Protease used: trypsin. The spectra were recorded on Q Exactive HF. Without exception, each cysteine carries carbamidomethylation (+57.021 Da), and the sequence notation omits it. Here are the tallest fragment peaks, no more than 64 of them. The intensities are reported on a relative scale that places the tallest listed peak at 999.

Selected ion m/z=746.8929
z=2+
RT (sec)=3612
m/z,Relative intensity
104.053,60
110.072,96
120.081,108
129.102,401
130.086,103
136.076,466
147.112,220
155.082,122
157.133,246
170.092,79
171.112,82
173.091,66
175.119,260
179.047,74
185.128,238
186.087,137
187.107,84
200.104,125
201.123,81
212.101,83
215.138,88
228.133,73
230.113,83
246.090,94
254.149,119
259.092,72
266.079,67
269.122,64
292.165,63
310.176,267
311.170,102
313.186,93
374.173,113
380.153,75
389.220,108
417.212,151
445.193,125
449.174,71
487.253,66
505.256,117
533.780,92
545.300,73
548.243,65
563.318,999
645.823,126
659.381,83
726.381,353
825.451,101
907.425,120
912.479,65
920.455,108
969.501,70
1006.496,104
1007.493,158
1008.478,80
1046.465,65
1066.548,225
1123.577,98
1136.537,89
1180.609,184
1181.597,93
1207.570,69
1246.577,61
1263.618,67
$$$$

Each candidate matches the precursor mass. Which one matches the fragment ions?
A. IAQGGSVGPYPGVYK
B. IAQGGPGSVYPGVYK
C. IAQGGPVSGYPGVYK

Answer: B (IAQGGPGSVYPGVYK). Matching the b and y ions to the spectrum gives 10 for A, 13 for B and 11 for C.

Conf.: firm, 99%
Assignments:
147.112,y1
310.176,y2
563.318,y5
726.381,y6
825.451,y7
912.479,y8
969.501,y9
1066.548,y10
533.780,y10(2+)
1123.577,y11
1180.609,y12
185.128,b2
313.186,b3
129.102,y1-H2O
130.086,y1-NH3
292.165,y2-H2O
645.823,y13-H2O(2+)
157.133,a2
155.082,internal-GP
186.087,internal-QG
187.107,internal-SV
200.104,internal-AQ
212.101,internal-GGP
254.149,internal-PGV
269.122,internal-GGPG
417.212,internal-VYPG
136.076,imm Y